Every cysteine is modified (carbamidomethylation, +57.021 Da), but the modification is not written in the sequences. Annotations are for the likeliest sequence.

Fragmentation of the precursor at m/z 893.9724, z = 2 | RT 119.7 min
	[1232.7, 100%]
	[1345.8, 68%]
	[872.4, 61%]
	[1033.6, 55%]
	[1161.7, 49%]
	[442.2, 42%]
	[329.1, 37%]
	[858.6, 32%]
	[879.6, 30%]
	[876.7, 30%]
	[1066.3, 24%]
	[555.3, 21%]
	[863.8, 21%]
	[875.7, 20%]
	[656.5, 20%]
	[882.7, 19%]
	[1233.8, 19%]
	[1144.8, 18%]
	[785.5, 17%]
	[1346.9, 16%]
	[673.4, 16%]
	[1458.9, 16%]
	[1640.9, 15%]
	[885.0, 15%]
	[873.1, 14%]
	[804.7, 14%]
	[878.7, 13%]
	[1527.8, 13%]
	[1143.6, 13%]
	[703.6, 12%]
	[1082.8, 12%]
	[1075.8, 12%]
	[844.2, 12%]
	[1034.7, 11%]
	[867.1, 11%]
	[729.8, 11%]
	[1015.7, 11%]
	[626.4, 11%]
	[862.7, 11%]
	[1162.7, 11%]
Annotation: 1232.7 y(11), 1345.8 y(12), 1033.6 y(9), 1161.7 y(10), 442.2 b(4), 329.1 b(3), 555.3 b(5), 656.5 y(6), 1233.8 y(11) iso1, 785.5 y(7), 1346.9 y(12) iso1, 673.4 y(12)++, 1458.9 y(13), 1640.9 b(15), 885.0 parent-H2O++, 1527.8 b(14), 1143.6 y(10)-H2O, 844.2 y(15)++, 1034.7 y(9) iso1, 626.4 b(6), 1162.7 y(10) iso1
Candidate: (+43.01)-GEVIIAQFTEHTSAIK (confidence 0.90)
Mods: carbamylation on the N-terminus
Monoisotopic mass: 1785.9261 Da
Matched intensity: 60%
Measured neutral mass: 1785.930 Da
Stretches of unproven order: E2-V3, F8-T9, H11-A14

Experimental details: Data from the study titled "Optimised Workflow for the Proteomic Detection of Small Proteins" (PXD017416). The sample originates from Bacillus subtilis subsp. subtilis str. 168. It compares small protein enrichment on small-pore solid phase material, alternative proteases to trypsin (Lys-C, Arg-C, chymotrypsin) and a proteogenomic search database, and applies the protocol to cells grown under 14 conditions. Sample conditions: strain: 168 trp+; material: cells; extract: Lys-C digest; method: LTQ Orbitrap Elite, CID. Enzymatic digestion was performed using trypsin. The method of fragmentation was CID. The fragment scans are low resolution (about ±0.5 m/z).